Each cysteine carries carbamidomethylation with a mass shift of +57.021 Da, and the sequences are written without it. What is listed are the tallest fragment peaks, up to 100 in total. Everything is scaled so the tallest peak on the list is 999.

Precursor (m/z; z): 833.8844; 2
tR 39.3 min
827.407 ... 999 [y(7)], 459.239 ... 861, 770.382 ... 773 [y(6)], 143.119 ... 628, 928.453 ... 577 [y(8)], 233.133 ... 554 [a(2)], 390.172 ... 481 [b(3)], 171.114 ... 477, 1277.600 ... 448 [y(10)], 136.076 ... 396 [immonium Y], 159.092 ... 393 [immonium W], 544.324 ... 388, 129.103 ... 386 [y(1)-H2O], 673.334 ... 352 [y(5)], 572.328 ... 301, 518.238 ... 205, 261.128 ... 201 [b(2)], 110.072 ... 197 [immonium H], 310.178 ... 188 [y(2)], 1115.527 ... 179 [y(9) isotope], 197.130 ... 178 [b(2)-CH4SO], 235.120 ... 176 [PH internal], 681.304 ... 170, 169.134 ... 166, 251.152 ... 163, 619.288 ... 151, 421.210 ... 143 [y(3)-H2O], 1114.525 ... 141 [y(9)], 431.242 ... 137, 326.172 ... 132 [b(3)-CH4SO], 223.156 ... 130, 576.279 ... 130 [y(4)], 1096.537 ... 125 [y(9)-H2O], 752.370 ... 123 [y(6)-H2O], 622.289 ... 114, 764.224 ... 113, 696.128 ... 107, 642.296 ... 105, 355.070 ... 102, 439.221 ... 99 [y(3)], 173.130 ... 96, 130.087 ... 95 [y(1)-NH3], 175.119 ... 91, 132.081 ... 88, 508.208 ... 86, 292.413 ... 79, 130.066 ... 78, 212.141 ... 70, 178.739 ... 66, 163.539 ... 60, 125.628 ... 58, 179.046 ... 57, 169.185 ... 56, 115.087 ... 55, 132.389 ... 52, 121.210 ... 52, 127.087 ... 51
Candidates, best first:
1. M(+15.99)IEYWTGPPHEYK (confident)
Elemental formula: C78H107N17O22S | Theoretical neutral mass: 1665.7497 Da | Share of listed intensity explained: 58% | Bonds covered: 10 of 12 | Observed mass: 1665.754 Da | Order taken from the database: M1-I2, Y12-K13

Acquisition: Taxonomy: Homo sapiens. Ions fragmented via HCD.